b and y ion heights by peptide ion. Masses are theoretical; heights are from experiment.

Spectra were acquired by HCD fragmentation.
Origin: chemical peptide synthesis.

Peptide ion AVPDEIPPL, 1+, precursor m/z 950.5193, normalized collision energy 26
#1 229.1547, int 40 [y2+]
#2 326.2074, int 1000 [y3+]
#3 439.2915, int 20 [y4+]
#4 512.2351, int 40 [b5+]
#5 625.3192, int 160 [b6+]
#6 722.3719, int 30 [b7+]
#7 780.4138, int 60 [y7+]

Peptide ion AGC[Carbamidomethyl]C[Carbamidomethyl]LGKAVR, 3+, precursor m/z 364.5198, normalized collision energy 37
#1 129.0659, int 220 [b2+]
#2 175.1190, int 950 [y1+]
#3 274.1874, int 120 [y2+]
#4 289.0965, int 40 [b3+]
#5 322.2161, int 60 [y6++]
#6 345.2245, int 370 [y3+]
#7 402.2314, int 50 [y7++]
#8 473.3195, int 180 [y4+]
#9 530.3409, int 1000 [y5+]
#10 643.4250, int 440 [y6+]
#11 803.4556, int 340 [y7+]

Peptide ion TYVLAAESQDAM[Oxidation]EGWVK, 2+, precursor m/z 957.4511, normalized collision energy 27
#1 147.1128, int 120 [y1+]
#2 246.1812, int 240 [y2+]
#3 265.1183, int 1000 [b2+]
#4 364.1867, int 840 [b3+]
#5 477.2708, int 230 [b4+]
#6 489.2820, int 220 [y4+]
#7 548.3079, int 210 [b5+]
#8 619.3450, int 110 [b6+]
#9 748.3876, int 120 [b7+]
#10 836.3971, int 200 [y7+]
#11 951.4241, int 240 [y8+]
#12 1079.4827, int 190 [y9+]
#13 1166.5146, int 770 [y10+]
#14 1295.5573, int 680 [y11+]
#15 1296.5776, int 250 [b12+]
#16 1366.5944, int 870 [y12+]
#17 1437.6315, int 640 [y13+]
#18 1550.7156, int 240 [y14+]